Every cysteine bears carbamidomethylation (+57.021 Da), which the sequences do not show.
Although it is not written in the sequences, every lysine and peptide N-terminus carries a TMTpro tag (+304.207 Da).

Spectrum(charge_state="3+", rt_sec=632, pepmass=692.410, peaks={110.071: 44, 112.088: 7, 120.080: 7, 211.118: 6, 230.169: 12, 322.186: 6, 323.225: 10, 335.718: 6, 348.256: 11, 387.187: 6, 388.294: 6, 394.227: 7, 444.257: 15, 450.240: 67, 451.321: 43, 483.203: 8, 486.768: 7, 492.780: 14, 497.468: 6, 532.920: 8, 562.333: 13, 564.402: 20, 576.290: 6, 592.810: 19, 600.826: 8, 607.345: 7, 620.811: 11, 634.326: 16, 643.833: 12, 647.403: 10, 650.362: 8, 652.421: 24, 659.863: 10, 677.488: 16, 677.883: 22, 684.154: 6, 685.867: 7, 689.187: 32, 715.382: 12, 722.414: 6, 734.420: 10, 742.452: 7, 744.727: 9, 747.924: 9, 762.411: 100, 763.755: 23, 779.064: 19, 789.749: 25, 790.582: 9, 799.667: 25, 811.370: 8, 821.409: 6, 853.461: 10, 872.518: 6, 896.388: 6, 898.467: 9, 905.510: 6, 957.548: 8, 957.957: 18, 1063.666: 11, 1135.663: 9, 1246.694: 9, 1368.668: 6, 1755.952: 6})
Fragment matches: 451.321 y1 +K; 564.402 y2 +I; 677.488 y3 +I; 790.582 y4 +L; 1063.666 y7 +GDT; 562.333 b2 +AW; 762.411 b4 +EA; 450.240 b5(2+) +H; 592.810 b8(2+) +LGD; 634.326 b9-H2O(2+); 348.256 a1; 734.420 a4; 322.186 internal AHL; 387.187 internal LGDT; 110.071 imm H
Top hit: AWEAHLGDTLIIK
Reliability: very strong
Molecular formula: C84[13C]14H157N19[15N]4O25 | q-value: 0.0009 | Protein: Amphoterin-induced protein 1 (AMIGO1, Q86WK6) | Location: 277-289 | Precursor neutral mass: 2074.208 Da | Residues whose order the peaks leave open: A1-W2, E3-A4, G7-D8

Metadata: Species of origin: Homo sapiens. Cleaved with trypsin. For these measurements the instrument was Orbitrap Astral and fragmentation was done by HCD.